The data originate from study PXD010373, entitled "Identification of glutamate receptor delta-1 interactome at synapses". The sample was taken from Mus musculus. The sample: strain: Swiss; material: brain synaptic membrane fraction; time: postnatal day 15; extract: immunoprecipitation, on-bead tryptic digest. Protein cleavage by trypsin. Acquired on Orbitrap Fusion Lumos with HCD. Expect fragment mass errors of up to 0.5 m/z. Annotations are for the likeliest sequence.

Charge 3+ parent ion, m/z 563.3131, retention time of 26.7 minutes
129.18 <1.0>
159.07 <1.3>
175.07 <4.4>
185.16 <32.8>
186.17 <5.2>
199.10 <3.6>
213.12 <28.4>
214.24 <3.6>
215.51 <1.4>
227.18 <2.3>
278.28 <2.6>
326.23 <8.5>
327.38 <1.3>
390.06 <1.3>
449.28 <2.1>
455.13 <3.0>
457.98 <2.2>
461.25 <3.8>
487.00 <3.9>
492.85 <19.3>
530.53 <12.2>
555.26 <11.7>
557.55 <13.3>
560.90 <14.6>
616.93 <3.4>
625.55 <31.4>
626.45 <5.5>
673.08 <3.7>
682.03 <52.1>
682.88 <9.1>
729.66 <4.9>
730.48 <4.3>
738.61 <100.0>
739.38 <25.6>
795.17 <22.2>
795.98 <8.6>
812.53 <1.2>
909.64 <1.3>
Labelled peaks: 175.07 = y1; 555.26 = y5; 278.28 = y5^2+; 560.90 = y10^2+; 625.55 = y11^2+; 682.03 = y12^2+; 738.61 = y13^2+; 492.85 = y13^3+; 795.17 = y14^2+; 530.53 = y14^3+; 213.12 = b2; 326.23 = b3; 909.64 = b8; 185.16 = a2; 557.55 = prec-18^3+
Candidate sequences:
  VLLLEANRHSPGPER [99%]
Modified residues: none
Theoretical neutral mass: 1686.9166 Da
Mass error: +0.5 ppm
Explained intensity: 78%
Bond coverage: 8 of 14
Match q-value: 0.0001
Observed mass: 1686.917 Da
Order not shown by the fragments: A6-R8, H9-S10, P11-E14